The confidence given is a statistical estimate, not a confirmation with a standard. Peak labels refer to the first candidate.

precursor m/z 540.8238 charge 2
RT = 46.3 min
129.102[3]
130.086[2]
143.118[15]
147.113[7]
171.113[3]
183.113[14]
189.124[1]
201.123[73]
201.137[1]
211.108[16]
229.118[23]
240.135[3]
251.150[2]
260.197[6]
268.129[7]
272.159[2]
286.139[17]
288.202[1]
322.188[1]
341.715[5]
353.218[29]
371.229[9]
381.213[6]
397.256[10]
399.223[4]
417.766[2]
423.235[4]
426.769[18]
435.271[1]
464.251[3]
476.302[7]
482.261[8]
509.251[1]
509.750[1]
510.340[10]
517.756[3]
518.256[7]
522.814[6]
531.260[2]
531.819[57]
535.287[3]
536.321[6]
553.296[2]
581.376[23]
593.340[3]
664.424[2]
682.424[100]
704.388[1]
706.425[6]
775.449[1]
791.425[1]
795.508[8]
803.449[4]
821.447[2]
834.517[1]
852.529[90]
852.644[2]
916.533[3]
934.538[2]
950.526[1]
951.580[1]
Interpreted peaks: 147.113 -> y(1), 260.197 -> y(2), 397.256 -> y(3), 510.340 -> y(4), 581.376 -> y(5), 682.424 -> y(6), 341.715 -> y(6)^2, 795.508 -> y(7), 852.529 -> y(8), 426.769 -> y(8)^2, 476.302 -> y(9)^2, 229.118 -> b(2), 286.139 -> b(3), 399.223 -> b(4), 821.447 -> b(8), 934.538 -> b(9), 129.102 -> y(1)-H2O, 130.086 -> y(1)-NH3, 834.517 -> y(8)-H2O, 417.766 -> y(8)-H2O^2, 211.108 -> b(2)-H2O, 268.129 -> b(3)-H2O, 381.213 -> b(4)-H2O, 482.261 -> b(5)-H2O, 553.296 -> b(6)-H2O, 916.533 -> b(9)-H2O, 201.123 -> a(2), 371.229 -> a(4), 531.819 -> prec-H2O^2, 143.118 -> internal GI-CO, 171.113 -> internal GI, 251.150 -> internal LH, 272.159 -> internal GIT, 322.188 -> internal ALH, 423.235 -> internal TALH, 435.271 -> internal ALHI
Shortlist:
1. EVGITALHIK (99%)
Modified residues: none
Formula: C49H85N13O14
Calculated monoisotopic mass: 1079.6339 Da
Share of listed intensity explained: 84%
Cleavages seen: 9 of 9
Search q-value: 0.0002
Protein's organism: Schizosaccharomyces pombe
Neutral mass: 1079.633 Da

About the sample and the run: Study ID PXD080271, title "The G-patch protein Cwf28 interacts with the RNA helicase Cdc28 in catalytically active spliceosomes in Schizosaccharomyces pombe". Derived from Schizosaccharomyces pombe. The sample was digested using trypsin. The instrument was LTQ Orbitrap Elite, and the fragmentation method was HCD.